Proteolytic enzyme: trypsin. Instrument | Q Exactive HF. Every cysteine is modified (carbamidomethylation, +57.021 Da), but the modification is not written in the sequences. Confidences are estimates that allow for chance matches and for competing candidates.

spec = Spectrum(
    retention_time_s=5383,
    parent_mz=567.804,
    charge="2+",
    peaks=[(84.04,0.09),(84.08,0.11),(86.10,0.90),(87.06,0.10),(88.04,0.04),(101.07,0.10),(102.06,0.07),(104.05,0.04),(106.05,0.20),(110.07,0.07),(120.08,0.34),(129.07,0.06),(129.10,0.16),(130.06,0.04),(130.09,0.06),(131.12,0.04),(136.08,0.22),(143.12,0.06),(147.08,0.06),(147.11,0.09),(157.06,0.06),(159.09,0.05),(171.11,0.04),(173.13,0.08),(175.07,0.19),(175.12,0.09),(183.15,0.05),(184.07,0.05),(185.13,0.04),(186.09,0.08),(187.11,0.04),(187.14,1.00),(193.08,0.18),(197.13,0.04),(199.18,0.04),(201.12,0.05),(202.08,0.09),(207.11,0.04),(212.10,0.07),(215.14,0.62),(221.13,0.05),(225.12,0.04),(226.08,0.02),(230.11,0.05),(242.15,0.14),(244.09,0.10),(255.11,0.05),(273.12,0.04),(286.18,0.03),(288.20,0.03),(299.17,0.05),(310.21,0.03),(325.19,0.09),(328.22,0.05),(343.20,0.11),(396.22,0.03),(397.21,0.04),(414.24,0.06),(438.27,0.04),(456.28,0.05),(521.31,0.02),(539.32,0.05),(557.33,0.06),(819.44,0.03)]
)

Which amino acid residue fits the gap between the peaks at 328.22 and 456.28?
Measured gap 128.06 versus residue mass 128.06: a match to glutamine (Q).

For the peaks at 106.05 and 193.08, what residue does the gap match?
Delta = 87.03; match: serine (S) (residue mass 87.03).

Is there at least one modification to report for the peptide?
No modifications to list.

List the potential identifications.
1. TIIQTLANSSS | 0.99

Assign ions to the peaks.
{"84.04": "Q-NH3 immonium", "86.10": "L/I immonium", "87.06": "N immonium", "88.04": "y1-H2O", "101.07": "Q immonium", "106.05": "y1", "175.07": "y2-H2O", "184.07": "int NS-H2O", "185.13": "int LA", "186.09": "int AN", "187.14": "a2", "193.08": "y2", "197.13": "b2-H2O", "202.08": "int NS", "212.10": "int QT-H2O", "215.14": "b2", "230.11": "int QT", "242.15": "int IQ", "255.11": "int ANS-H2O", "273.12": "int ANS", "286.18": "int TLA", "299.17": "int LAN", "310.21": "b3-H2O", "325.19": "int IQT-H2O", "328.22": "b3", "343.20": "int IQT", "414.24": "int QTLA", "438.27": "b4-H2O", "456.28": "b4", "539.32": "b5-H2O", "557.33": "b5"}

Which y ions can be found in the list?
y1 and y2.

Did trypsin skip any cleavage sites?
Missed sites: 0.